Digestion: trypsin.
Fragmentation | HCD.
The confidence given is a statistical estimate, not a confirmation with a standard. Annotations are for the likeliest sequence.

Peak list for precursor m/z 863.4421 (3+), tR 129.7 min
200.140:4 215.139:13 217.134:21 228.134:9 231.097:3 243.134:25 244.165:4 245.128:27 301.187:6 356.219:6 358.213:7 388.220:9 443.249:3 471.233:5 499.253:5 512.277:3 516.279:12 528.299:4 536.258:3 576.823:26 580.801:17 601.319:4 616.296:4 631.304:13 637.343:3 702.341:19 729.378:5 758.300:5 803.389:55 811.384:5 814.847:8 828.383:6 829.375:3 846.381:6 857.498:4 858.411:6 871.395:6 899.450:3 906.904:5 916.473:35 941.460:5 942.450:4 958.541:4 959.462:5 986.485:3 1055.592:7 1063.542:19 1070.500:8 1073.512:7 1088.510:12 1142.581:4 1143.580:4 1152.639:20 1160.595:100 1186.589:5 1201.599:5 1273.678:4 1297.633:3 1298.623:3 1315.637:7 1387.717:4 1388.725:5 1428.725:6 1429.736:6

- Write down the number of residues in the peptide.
  The peptide has 24 residues.

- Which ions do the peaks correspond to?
  244.17 -> y2 +PK, 301.19 -> y3 +G, 388.22 -> y4 +S, 516.28 -> y5 +Q, 631.30 -> y6 +D, 702.34 -> y7 +A, 803.39 -> y8 +T, 916.47 -> y9 +I, 1063.54 -> y10 +F, 1160.60 -> y11 +P, 580.80 -> y11^2+, 1273.68 -> y12 +L, 637.34 -> y12^2+, 1387.72 -> y13 +N, 243.13 -> b2 +IE, 356.22 -> b3 +L, 443.25 -> b4 +S, 601.32 -> b6 +SA, 729.38 -> b7 +Q, 959.46 -> b9 +ET, 1088.51 -> b10 +E, 1201.60 -> b11 +I, 1315.64 -> b12 +N, 1428.73 -> b13 +L, 499.25 -> y5-NH3, 899.45 -> y9-NH3, 1142.58 -> y11-H2O, 941.46 -> b9-H2O, 942.45 -> b9-NH3, 1070.50 -> b10-H2O, 1297.63 -> b12-H2O, 215.14 -> a2, 200.14 -> int. IN-CO, 217.13 -> int. PF-CO, 228.13 -> int. IN, 231.10 -> int. ET, 245.13 -> int. PF, 358.21 -> int. LPF, 1143.58 -> y11-H2O iso1, 1388.73 -> y13 iso1, 1429.74 -> b13 iso1

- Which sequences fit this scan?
  IELSSAQETEINLPFITADQSGPK (prob. 99%)